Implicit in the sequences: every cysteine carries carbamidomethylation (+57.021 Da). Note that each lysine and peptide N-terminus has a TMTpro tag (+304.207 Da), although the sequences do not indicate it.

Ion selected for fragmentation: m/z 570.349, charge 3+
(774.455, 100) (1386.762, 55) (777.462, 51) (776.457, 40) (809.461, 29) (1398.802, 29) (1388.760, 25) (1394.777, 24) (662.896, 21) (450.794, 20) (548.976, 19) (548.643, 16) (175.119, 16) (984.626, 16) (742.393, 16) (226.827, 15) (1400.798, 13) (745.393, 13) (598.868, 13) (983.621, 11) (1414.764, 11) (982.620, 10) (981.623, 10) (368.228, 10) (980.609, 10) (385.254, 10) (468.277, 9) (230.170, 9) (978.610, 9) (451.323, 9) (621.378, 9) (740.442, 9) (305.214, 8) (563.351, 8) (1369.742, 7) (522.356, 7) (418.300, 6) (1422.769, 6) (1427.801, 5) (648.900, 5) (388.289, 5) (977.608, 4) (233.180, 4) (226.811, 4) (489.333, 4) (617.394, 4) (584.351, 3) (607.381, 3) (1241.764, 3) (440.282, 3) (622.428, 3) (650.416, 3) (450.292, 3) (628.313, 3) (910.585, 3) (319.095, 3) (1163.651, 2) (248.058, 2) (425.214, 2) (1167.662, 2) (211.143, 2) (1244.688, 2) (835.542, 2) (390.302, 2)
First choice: YKPQAQPLR (prob. 99%)
Intensity explained: 21%; Observed mass: 1708.025 Da
Peak labels:
| m/z | ion |
|---|---|
| 175.119 | y1 |
| 385.254 | y3 |
| 584.351 | y5 |
| 809.461 | y7 |
| 1241.764 | y8 |
| 468.277 | b1 |
| 450.794 | b2^2 |
| 563.351 | b4^2 |
| 598.868 | b5^2 |
| 662.896 | b6^2 |
| 368.228 | y3-17 |
| 980.609 | b3-17 |
| 440.282 | a1 |
| 425.214 | internal PQAQ |
| 305.214 | tag ion |

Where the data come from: The protease here was trypsin. These spectra were measured on Orbitrap Fusion Lumos.